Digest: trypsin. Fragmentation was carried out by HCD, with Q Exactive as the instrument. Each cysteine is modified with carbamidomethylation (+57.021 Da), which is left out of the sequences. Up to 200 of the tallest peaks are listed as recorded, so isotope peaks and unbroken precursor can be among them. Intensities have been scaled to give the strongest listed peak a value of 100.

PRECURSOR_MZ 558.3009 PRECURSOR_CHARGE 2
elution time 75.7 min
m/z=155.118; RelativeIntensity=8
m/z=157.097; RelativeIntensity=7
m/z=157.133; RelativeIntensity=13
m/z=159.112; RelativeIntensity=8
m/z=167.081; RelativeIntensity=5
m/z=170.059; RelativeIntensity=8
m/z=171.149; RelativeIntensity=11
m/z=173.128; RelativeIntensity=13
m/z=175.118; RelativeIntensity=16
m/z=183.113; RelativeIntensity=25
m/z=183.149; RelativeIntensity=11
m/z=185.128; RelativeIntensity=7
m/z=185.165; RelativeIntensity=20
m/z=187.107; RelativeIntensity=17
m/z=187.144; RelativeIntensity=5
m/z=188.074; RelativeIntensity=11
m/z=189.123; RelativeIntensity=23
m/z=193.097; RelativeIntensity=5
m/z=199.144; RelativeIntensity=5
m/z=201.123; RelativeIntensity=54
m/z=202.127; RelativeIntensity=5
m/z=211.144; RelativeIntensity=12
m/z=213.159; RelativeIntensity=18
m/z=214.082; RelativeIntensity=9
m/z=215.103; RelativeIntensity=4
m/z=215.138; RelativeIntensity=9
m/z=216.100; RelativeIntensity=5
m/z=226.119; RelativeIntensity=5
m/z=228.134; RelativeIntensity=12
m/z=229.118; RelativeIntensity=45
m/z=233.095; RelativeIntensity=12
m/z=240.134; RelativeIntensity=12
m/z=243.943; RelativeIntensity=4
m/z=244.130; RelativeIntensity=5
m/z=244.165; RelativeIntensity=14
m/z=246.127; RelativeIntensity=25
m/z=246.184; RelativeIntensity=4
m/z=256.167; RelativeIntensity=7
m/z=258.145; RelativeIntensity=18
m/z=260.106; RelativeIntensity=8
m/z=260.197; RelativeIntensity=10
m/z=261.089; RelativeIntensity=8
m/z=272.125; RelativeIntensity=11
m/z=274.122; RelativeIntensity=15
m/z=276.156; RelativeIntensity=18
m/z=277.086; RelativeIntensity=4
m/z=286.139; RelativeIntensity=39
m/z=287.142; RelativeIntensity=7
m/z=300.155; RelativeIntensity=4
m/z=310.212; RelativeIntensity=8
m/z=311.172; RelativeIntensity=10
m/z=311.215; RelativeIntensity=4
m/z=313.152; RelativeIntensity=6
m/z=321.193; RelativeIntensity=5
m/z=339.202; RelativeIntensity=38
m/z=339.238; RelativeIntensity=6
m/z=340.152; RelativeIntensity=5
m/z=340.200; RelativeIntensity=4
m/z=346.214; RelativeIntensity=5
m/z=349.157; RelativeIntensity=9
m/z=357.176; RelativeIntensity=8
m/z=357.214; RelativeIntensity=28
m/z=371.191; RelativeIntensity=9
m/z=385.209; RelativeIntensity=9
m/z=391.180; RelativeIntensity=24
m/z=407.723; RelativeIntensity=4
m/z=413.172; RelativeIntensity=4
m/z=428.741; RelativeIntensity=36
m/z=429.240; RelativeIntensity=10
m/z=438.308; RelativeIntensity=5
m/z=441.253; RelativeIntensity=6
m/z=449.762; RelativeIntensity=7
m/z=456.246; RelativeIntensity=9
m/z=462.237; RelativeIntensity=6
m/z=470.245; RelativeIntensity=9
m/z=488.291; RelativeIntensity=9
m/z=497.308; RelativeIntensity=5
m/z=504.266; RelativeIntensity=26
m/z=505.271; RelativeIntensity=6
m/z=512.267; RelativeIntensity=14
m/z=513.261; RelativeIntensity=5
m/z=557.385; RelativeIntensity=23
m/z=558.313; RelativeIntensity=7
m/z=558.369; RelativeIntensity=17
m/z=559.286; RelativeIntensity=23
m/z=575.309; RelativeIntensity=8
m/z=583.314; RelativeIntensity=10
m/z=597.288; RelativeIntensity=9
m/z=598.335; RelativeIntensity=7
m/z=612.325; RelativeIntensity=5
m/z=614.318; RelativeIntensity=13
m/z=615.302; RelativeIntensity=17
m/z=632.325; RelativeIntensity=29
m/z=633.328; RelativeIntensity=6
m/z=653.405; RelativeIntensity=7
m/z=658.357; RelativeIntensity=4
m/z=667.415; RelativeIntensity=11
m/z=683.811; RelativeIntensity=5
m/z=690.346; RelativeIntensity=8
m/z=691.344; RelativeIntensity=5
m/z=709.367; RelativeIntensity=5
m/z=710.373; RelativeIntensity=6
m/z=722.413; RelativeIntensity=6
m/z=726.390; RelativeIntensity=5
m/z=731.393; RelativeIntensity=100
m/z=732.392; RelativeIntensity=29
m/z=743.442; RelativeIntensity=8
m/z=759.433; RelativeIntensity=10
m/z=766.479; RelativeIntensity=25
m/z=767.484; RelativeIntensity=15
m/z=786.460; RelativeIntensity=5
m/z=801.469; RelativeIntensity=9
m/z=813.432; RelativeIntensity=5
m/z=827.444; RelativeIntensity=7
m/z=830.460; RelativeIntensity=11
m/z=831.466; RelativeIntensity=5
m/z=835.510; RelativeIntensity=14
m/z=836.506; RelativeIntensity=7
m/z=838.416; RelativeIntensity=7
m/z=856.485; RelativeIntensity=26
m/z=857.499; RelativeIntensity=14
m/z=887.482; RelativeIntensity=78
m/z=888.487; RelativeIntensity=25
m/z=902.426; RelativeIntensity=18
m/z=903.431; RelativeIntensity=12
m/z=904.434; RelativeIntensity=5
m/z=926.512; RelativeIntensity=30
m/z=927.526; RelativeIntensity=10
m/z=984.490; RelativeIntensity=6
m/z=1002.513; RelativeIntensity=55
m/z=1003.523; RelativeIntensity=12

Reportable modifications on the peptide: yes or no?
No modification to report.

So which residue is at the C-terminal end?
Lysine, written K.

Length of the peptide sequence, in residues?
It contains 10 residues.

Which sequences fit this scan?
1) LDGVVQLDEK (confidence 99%)

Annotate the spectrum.
731.39 y6, 887.48 y8, 1002.51 y9, 201.12 a2, 229.12 b2, 286.14 b3, 732.39 y6 M+1, 632.33 y5, 357.21 a4, 504.27 y4, 888.49 y8 M+1, 391.18 y3, 276.16 y2, 258.15 a3, 615.30 y5-NH3, 614.32 y5-H2O, 1003.52 y9 M+1, 272.13 internal DGV, 830.46 y7, 371.19 internal DGVV, 456.25 internal VQLD, 385.21 b4, 357.18 internal QLD, 287.14 b3 M+1, 256.17 internal GVV, 984.49 y9-H2O, 505.27 y4 M+1, 633.33 y5 M+1, 813.43 y7-NH3, 831.47 y7 M+1, 202.13 a2 M+1

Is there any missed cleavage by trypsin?
No site was missed.

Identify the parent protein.
Polyamine aminopropyltransferase 1 (speE1, O66473), residues 49 to 58.